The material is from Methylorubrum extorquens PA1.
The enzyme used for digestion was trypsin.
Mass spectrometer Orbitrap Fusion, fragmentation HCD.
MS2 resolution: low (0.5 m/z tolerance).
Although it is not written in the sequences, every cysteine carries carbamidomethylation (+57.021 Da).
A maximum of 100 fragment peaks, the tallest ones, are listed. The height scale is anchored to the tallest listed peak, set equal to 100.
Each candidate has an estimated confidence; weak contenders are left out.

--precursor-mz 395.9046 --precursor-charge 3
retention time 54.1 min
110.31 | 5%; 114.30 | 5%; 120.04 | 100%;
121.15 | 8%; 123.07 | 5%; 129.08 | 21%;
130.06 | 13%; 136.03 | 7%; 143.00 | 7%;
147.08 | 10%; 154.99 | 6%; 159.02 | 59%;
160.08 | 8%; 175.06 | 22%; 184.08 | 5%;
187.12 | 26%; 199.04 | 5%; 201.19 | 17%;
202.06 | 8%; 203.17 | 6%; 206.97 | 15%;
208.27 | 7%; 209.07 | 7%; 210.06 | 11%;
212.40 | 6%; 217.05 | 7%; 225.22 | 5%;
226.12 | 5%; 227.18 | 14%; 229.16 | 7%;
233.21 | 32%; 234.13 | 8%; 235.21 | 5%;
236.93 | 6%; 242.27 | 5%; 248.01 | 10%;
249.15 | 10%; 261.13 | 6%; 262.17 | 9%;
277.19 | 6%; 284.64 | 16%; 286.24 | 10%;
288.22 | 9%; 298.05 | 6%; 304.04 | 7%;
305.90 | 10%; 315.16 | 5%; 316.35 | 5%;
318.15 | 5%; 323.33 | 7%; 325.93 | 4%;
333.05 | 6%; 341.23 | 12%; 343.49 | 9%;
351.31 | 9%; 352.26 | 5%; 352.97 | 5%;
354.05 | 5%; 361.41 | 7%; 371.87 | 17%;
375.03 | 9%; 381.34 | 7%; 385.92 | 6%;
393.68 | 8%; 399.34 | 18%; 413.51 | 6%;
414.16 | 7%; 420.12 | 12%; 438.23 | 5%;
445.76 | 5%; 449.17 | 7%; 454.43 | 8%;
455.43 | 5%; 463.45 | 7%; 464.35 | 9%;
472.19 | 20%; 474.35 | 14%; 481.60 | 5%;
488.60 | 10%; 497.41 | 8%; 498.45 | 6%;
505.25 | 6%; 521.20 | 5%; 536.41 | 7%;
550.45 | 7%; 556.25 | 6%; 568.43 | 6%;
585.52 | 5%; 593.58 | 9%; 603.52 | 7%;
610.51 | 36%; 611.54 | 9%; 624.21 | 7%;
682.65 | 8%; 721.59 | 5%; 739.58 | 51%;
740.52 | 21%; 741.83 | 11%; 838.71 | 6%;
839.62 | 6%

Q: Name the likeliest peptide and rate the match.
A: LFSVELRPPK
Match confidence: 99%

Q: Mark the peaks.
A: 147.08 = y1 +K | 341.23 = y3 +PP | 497.41 = y4 +R | 610.51 = y5 +L | 305.90 = y5^2 | 739.58 = y6 +E | 420.12 = y7^2 +V | 261.13 = b2 +LF | 472.19 = b8^2 | 129.08 = y1-18 | 227.18 = y2-17 | 233.21 = a2 | 120.04 = imm(F) | 611.54 = y5 13C | 740.52 = y6 13C

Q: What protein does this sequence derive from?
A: Invasion associated locus B family protein (TK0001_2702, A0A2N9APL3), residues 126 to 135; the same sequence is also encoded elsewhere (other genes: 2).